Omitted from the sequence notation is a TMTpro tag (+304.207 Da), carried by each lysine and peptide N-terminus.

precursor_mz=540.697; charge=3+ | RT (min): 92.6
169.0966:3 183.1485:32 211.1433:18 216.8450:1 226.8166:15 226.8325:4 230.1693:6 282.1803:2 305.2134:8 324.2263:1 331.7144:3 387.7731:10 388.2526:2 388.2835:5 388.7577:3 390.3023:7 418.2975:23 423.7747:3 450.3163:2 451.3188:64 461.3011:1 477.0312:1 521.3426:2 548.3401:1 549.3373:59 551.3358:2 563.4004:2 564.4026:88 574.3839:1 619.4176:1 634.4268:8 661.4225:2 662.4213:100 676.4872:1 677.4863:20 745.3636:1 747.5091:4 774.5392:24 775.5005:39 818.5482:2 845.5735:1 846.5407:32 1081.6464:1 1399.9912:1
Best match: LMLLAPIIK
Probability correct: 99%
Next best: n/a
Modifications: only the fixed ones | Monoisotopic mass: 1619.0705 Da | Backbone bonds with an ion: 8 of 8 | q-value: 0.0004
Fragment assignments:
169.0966 3 int AP
183.1485 32 int PI-CO
211.1433 18 int PI
216.8450 1 ?
226.8166 15 ?
226.8325 4 ?
230.1693 6 ?
282.1803 2 int LAP
305.2134 8 intact tag
324.2263 1 int PII
331.7144 3 ?
387.7731 10 y4++
388.2526 2 ?
388.2835 5 ?
388.7577 3 ?
390.3023 7 a1
418.2975 23 b1
423.7747 3 ?
450.3163 2 ?
451.3188 64 y1
461.3011 1 ?
477.0312 1 ?
521.3426 2 a2
548.3401 1 ?
549.3373 59 b2
551.3358 2 ?
563.4004 2 ?
564.4026 88 y2
574.3839 1 ?
619.4176 1 ?
634.4268 8 a3
661.4225 2 ?
662.4213 100 b3
676.4872 1 ?
677.4863 20 y3
745.3636 1 ?
747.5091 4 a4
774.5392 24 y4
775.5005 39 b4
818.5482 2 a5
845.5735 1 y5
846.5407 32 b5
1081.6464 1 ?
1399.9912 1 ?

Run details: Proteins were cut into peptides with trypsin. Tandem mass spectra were obtained on Orbitrap Fusion Lumos.